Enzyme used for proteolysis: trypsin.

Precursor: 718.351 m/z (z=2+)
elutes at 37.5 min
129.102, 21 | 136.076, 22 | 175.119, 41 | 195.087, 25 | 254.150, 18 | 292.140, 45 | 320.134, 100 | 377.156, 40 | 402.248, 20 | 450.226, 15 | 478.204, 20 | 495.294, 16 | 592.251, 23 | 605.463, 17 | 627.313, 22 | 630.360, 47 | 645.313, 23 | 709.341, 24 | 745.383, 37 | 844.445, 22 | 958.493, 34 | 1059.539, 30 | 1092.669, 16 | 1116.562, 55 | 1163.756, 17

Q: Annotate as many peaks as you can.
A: 175.119 [y1], 195.087 [int. HG], 292.140 [a3], 320.134 [b3], 377.156 [b4], 402.248 [y3], 478.204 [b5], 592.251 [b6], 627.313 [y11(2+)], 630.360 [y5], 709.341 [parent-H2O(2+)], 745.383 [y6], 844.445 [y7], 958.493 [y8], 1059.539 [y9], 1116.562 [y10]

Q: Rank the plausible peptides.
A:
  (pyro)-QAHGTNVDVEQVR, high, 99%